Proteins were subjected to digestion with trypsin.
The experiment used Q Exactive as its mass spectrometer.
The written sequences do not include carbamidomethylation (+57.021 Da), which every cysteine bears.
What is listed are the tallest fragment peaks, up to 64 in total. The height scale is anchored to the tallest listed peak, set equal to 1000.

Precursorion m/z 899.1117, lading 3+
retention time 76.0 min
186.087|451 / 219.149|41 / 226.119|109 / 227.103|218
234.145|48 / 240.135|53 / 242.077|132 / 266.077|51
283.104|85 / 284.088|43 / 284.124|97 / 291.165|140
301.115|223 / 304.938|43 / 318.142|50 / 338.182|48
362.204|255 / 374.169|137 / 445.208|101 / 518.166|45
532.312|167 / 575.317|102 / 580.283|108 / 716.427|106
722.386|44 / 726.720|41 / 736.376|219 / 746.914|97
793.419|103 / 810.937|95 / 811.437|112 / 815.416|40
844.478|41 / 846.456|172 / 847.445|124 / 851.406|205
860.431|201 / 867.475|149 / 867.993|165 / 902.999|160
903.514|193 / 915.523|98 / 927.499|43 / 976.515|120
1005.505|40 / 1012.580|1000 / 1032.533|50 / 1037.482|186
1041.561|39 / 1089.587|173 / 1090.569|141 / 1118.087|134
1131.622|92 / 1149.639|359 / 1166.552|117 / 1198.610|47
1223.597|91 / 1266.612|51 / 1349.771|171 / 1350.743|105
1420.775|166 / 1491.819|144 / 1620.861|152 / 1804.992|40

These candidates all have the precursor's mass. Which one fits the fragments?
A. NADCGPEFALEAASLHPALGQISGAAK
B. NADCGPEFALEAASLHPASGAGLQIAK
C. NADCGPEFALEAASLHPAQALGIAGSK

Option C.

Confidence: 99%
Identified fragments: y2 = 234.145 | y3 = 291.165 | y4 = 362.204 | y6 = 532.312 | y8 = 716.427 | y9 = 844.478 | y10 = 915.523 | y11 = 1012.580 | y12 = 1149.639 | y12^2 = 575.317 | y14 = 1349.771 | y15 = 1420.775 | y16 = 1491.819 | y17 = 1620.861 | y17^2 = 810.937 | y18^2 = 867.475 | y19 = 1804.992 | y19^2 = 902.999 | y20^2 = 976.515 | y22^2 = 1089.587 | y23^2 = 1118.087 | b2 = 186.087 | b3 = 301.115 | b5 = 518.166 | y12-H2O = 1131.622 | y21-NH3^2 = 1032.533 | b3-H2O = 283.104 | b3-NH3 = 284.088 | b26-NH3^2 = 1266.612 | internal PE = 227.103 | internal GPE = 284.124 | internal SLH = 338.182 | internal PEF = 374.169 | internal PEFA = 445.208 | y17^2+i = 811.437